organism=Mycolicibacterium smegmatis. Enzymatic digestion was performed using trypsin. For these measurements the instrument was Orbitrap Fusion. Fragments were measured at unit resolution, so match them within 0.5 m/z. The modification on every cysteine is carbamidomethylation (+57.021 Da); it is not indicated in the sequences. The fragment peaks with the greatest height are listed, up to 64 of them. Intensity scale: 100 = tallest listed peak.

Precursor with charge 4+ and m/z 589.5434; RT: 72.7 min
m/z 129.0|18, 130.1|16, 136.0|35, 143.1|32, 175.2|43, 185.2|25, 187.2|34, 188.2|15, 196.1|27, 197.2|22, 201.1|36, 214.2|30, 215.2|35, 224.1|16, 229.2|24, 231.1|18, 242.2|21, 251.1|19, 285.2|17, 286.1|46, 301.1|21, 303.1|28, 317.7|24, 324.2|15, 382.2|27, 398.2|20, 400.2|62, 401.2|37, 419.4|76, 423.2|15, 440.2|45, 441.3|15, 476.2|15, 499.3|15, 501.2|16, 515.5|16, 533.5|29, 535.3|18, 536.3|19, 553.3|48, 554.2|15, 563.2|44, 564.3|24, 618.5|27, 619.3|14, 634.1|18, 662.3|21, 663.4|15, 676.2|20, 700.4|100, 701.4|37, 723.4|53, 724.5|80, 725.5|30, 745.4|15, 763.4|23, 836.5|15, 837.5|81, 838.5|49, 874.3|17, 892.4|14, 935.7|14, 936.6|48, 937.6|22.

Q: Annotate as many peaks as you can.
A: 175.2 is y1 +R | 303.1 is y2 +Q | 440.2 is y3 +H | 553.3 is y4 +I | 700.4 is y5 +F | 837.5 is y6 +H | 419.4 is y6^2 | 533.5 is y8^2 +DI | 618.5 is y10^2 +GL | 676.2 is y11^2 +D | 400.2 is b3 +FDH | 563.2 is b4 +Y | 662.3 is b5 +V | 763.4 is b6 +T | 892.4 is b7 +E | 285.2 is y2-H2O | 423.2 is y3-NH3 | 536.3 is y4-NH3 | 745.4 is b6-H2O | 382.2 is b3-H2O or b6^2 | 136.0 is immonium Y | 441.3 is y3 13C | 554.2 is y4 13C | 701.4 is y5 13C | 838.5 is y6 13C

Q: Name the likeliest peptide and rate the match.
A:
#1 FDHYVTELDGLDIHFIHQR [very strong, 99%]

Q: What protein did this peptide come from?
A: Epoxide hydrolase (MSMEI_5509, I7GFL3), residues 71 to 89.

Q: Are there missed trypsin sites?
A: The peptide contains none.

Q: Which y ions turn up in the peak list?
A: y1, y2, y3, y4, y5, y6, y8, y10 and y11.

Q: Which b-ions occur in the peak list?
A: b3, b4, b5, b6 and b7.